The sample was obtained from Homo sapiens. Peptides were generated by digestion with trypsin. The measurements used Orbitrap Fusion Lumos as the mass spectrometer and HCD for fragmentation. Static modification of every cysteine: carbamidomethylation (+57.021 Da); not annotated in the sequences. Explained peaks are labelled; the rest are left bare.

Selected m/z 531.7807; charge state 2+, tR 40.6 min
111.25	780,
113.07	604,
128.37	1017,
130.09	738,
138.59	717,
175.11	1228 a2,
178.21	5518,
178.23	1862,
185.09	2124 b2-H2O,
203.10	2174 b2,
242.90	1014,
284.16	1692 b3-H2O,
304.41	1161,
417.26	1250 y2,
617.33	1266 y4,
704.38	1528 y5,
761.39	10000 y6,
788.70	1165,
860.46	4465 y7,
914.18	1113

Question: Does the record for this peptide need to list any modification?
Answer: Yes (a diglycine remnant of ubiquitin on K8).

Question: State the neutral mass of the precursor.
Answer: Computed: 1061.547 Da. Method: (m/z − 1.00728) × 2.

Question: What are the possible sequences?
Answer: TTVGSAEK(+114.04)R
How sure: very strong, 99%
Next best: none

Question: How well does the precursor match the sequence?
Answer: Calculated m/z: 531.7805; error: +0.3 ppm.

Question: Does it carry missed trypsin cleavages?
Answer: No.

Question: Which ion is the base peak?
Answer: At m/z 761.39: y6, corresponding to the last 6 residues (GSAEKR), charge 1+.

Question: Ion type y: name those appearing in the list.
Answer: y2, y4, y5, y6 and y7.